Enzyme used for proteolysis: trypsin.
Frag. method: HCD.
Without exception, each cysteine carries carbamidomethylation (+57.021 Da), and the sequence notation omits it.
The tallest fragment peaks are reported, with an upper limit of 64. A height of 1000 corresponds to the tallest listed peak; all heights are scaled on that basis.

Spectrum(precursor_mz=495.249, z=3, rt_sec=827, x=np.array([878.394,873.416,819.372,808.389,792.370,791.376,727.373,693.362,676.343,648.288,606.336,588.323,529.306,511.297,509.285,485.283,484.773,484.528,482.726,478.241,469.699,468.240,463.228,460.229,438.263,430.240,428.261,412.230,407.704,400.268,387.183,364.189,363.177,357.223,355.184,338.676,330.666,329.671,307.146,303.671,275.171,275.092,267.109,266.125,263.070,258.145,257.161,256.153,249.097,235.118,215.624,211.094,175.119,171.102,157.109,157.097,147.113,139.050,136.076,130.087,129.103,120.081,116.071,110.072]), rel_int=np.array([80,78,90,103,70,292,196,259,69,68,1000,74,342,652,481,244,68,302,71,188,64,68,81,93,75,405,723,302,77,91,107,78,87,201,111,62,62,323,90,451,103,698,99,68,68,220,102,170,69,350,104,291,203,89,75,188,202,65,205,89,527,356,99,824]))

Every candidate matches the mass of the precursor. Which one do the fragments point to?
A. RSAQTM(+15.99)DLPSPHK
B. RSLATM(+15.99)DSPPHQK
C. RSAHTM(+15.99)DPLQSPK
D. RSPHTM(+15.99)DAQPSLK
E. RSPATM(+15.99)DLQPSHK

Choice B, RSLATM(+15.99)DSPPHQK. Match counts for b and y ions: 1 for A, 15 for B, 1 for C, 2 for D and 4 for E.

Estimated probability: 99%
Assigned peaks:
y5 606.336
Imm-H 110.072
b4 428.261
b5-H2O 511.297
y1-H2O 129.103
y4 509.285
y5^2 303.671
int. PH 235.118
b5 529.306
b6-H2O^2 329.671
y3 412.230
b7 791.376
y6 693.362
y2-NH3 258.145
y1 147.113
b3 357.223
b7-CH4SO 727.373
b5-H2O^2 256.153
b7-H2O^2 387.183
y2 275.171
y7 808.389
y2-H2O 257.161
int. PPHQ 460.229
a4 400.268
y1-NH3 130.087
int. PHQ 363.177
b8 878.394
b6 676.343
int. HQ 266.125
int. M(+15.99)D 263.070
y8-NH3^2 469.699
b6^2 338.676